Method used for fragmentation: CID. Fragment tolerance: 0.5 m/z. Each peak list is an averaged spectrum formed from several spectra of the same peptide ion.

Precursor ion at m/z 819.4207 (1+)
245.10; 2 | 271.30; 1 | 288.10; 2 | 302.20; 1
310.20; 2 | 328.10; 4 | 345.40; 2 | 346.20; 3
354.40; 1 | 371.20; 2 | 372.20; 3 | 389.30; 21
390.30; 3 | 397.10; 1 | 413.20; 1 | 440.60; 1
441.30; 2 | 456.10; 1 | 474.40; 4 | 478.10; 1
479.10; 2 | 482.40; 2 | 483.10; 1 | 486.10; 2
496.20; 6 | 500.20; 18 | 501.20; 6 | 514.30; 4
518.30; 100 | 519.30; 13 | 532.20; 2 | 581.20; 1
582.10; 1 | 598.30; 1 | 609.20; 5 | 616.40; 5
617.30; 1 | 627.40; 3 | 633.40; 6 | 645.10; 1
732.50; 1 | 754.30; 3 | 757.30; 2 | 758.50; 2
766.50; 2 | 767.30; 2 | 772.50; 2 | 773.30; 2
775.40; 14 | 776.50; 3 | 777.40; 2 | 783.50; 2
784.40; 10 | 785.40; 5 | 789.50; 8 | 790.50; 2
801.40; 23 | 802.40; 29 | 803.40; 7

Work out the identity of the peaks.
518.30 -> y4, 802.40 -> parent-NH3, 801.40 -> parent-H2O, 389.30 -> y3, 500.20 -> y4-H2O, 519.30 -> y4 isotope, 501.20 -> y4-H2O isotope, 514.30 -> b5-H2O, 390.30 -> y3 isotope

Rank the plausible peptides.
1. SVDETLR [0.99]

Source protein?
Peroxiredoxin-1 (PRDX1, Q06830), residues 152 to 158; number of other genes with the same peptide: 1.

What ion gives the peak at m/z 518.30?
m/z 518.30 is labelled y4, which refers to the last 4 residues (ETLR), charge 1+.

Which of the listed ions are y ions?
y3 and y4.